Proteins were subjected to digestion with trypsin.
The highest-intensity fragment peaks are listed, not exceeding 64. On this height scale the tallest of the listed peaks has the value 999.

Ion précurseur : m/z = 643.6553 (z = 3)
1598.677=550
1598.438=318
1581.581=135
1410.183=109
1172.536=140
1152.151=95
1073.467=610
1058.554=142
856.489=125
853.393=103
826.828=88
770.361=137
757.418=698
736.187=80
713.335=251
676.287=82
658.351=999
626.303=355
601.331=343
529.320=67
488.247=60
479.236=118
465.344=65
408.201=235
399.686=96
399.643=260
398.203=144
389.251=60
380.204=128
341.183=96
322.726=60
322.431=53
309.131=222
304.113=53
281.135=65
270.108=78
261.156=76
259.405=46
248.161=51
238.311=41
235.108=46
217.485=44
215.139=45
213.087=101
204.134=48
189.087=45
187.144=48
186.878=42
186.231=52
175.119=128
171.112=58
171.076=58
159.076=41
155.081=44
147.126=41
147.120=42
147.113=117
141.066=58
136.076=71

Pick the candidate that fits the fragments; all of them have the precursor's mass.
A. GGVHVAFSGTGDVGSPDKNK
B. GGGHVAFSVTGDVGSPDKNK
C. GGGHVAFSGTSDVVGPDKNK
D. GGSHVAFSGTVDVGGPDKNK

C (GGGHVAFSGTSDVVGPDKNK). Matched b and y ion counts: 5 for A, 9 for B, 16 for C and 6 for D.

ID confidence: 99%
Identified fragments: y1 147.113, y2 261.156, y3 389.251, y5 601.331, y6 658.351, y7 757.418, y8 856.489, y10 1058.554, b4 309.131, b5 408.201, b6 479.236, b7 626.303, b8 713.335, b9 770.361, b12 1073.467, b13 1172.536, b10-H2O 853.393, a4 281.135, a5 380.204, internal GT-H2O 141.066, internal GP 155.081, internal GT 159.076, internal TS-H2O 171.076, internal VA 171.112, internal TS 189.087, internal PD 213.087, internal FS 235.108, internal GPD 270.108, internal TSD 304.113, internal PDK 341.183, internal GPDK 398.203